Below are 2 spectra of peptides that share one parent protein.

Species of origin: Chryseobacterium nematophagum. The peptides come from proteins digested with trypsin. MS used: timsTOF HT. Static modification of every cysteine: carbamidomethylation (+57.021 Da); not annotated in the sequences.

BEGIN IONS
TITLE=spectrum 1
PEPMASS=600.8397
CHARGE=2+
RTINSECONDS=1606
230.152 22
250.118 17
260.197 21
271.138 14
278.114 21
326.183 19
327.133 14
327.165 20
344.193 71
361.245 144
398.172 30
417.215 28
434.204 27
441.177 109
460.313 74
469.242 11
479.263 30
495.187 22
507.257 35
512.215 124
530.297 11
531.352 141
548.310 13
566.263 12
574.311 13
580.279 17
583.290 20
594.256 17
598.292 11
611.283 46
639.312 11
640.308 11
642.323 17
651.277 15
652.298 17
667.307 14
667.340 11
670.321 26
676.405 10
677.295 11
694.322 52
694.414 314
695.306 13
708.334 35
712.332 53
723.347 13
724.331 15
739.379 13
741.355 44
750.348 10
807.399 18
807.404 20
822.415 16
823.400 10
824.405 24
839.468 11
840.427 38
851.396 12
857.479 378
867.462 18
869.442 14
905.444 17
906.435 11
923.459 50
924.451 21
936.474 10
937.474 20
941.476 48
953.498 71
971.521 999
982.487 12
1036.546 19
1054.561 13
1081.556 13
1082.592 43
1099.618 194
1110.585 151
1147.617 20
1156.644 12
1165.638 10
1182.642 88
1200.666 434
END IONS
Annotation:
m/z 971.52: y8
m/z 1200.67: prec
m/z 857.48: y7
m/z 694.41: y6
m/z 1099.62: y9
m/z 361.25: y3
m/z 531.35: y5
m/z 512.22: int(NYYA)
m/z 441.18: int(NYY)
m/z 460.31: y4
m/z 344.19: b3
m/z 923.46: b8-H2O
m/z 941.48: b8
m/z 741.36: b6
m/z 1082.59: y9-NH3
m/z 840.43: b7
m/z 507.26: b4
m/z 398.17: int(YYA)
m/z 479.26: a4
m/z 670.32: b5
m/z 230.15: b2
m/z 924.45: b8-NH3
m/z 260.20: y2
m/z 278.11: int(NY)
m/z 327.17: b3-NH3
m/z 326.18: b3-H2O
m/z 1036.55: b9-H2O
m/z 250.12: int(NY-CO)
m/z 642.32: a5
m/z 822.42: b7-H2O
m/z 724.33: b6-NH3
m/z 327.13: int(YY)
m/z 723.35: b6-H2O
m/z 1054.56: b9
m/z 839.47: y7-H2O
m/z 676.41: y6-H2O
m/z 823.40: b7-NH3
Peptide call: TKNYYAVTLK
Probability: 99%

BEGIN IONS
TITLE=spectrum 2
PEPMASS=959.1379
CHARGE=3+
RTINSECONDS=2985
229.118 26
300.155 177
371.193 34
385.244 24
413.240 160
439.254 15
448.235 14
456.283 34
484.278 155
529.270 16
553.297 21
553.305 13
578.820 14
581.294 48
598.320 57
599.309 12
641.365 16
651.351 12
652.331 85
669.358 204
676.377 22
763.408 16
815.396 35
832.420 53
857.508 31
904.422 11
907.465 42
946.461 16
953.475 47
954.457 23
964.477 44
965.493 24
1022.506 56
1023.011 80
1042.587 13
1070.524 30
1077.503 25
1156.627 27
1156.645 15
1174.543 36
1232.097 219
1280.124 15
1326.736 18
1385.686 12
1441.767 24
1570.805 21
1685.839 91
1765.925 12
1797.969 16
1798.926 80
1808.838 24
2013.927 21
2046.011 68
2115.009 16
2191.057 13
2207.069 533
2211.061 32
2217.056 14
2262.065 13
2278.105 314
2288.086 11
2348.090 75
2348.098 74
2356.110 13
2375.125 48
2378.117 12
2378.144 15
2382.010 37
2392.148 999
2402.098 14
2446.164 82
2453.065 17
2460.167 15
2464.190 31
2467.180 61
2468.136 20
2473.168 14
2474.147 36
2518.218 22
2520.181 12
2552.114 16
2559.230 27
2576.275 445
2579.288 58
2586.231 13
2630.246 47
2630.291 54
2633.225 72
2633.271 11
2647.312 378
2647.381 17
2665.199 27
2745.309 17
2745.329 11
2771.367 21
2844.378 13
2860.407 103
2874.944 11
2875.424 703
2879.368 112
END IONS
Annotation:
m/z 2392.15: y23
m/z 2875.42: prec
m/z 2207.07: y21
m/z 2576.28: y25
m/z 2647.31: y26
m/z 2278.11: y22
m/z 1232.10: y24^2
m/z 669.36: b7
m/z 300.16: b3
m/z 413.24: b4
m/z 484.28: b5
m/z 1685.84: y17
m/z 652.33: b7-NH3
m/z 2446.16: y24-NH3
m/z 1798.93: y18
m/z 1023.01: y20^2 M+1
m/z 598.32: b6
m/z 1022.51: y20^2
m/z 2630.29: y26-NH3
m/z 832.42: b8
m/z 581.29: b6-NH3
m/z 2375.13: y23-NH3
m/z 953.48: prec-NH3^3
m/z 815.40: b8-NH3
m/z 456.28: a5
m/z 857.51: y8
m/z 2559.23: y25-NH3
m/z 1156.63: y12
m/z 229.12: b2
m/z 1077.50: b10
m/z 965.49: y19^2
m/z 1441.77: y15
m/z 385.24: a4
m/z 1570.81: y16
m/z 1326.74: y14
m/z 946.46: b9
m/z 641.37: a7
m/z 1280.12: y25-NH3^2
m/z 578.82: y12^2
m/z 1042.59: y11
m/z 651.35: b7-H2O
Peptide call: DLALANAYNMIDEDGINGGAPAKLEATK
Probability: 99%
Further peaks fit a co-eluting peptide: MLNGLAYVSYHTNDNLYGSSPYGALR (3+), giving y6 676.38, y7 763.41, y9 907.47, y10 1070.52, y21 2348.10, y23 2518.22, y25 2745.33

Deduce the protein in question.
Streptolysin O (D1632_04105, A0A3M7LGB3).

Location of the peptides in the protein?
TKNYYAVTLK (209-218), DLALANAYNMIDEDGINGGAPAKLEATK (490-517).

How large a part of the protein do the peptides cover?
38 of 531 amino acid residues (7%).